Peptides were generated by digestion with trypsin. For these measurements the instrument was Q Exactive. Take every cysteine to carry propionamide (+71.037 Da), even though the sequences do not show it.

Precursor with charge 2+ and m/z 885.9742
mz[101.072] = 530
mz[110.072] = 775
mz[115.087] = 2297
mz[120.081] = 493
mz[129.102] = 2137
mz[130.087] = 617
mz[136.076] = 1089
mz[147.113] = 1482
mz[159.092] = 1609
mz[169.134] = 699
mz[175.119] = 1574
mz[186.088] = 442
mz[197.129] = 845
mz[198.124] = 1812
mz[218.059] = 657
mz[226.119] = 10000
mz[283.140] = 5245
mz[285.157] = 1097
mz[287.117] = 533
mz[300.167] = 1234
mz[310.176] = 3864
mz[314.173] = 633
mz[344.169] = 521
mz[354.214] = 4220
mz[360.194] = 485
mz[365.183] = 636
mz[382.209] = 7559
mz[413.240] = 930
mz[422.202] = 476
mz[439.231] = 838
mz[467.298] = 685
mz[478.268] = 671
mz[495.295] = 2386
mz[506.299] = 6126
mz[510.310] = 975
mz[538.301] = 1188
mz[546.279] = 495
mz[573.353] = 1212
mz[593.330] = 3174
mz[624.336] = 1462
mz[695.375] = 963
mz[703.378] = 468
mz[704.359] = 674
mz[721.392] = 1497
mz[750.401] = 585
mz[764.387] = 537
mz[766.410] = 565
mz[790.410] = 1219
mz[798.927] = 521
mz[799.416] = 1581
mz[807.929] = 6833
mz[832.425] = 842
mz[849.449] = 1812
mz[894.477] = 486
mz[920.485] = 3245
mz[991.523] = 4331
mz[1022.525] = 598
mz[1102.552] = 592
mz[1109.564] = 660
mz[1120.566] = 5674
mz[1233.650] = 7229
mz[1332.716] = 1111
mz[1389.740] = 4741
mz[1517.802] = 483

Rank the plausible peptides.
#1 GVPQGVIEAAQQSPVYK (0.99)

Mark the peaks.
147.113 y(1); 310.176 y(2); 506.299 y(4); 593.330 y(5); 721.392 y(6); 849.449 y(7); 920.485 y(8); 991.523 y(9); 1120.566 y(10); 1233.650 y(11); 1332.716 y(12); 1389.740 y(13); 695.375 y(13)++; 1517.802 y(14); 807.929 y(15)++; 382.209 b(4); 439.231 b(5); 538.301 b(6); 130.087 y(1)-NH3; 703.378 y(6)-H2O; 704.359 y(6)-NH3; 832.425 y(7)-NH3; 1102.552 y(10)-H2O; 750.401 y(14)-H2O++; 798.927 y(15)-H2O++; 799.416 y(15)-NH3++; 365.183 b(4)-NH3; 422.202 b(5)-NH3; 129.102 a(2); 354.214 a(4); 169.134 int VP-CO; 186.088 int QG; 197.129 int VP; 198.124 int PQ-CO; 226.119 int PQ; 283.140 int PQG; 285.157 int QGV; 314.173 int IEA; 360.194 int PVY; 413.240 int VIEA; 495.295 int PQGVI; 624.336 int PQGVIE; 101.072 Q immonium; 136.076 Y immonium

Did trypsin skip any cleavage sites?
No.

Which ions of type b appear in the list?
b4, b5 and b6.

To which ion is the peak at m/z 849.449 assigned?
The peak at m/z 849.449 is the ion y(7), which here means the last 7 residues (QQSPVYK), charge 1+.

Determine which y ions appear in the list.
y1, y2, y4, y5, y6, y7, y8, y9, y10, y11, y12, y13, y14 and y15.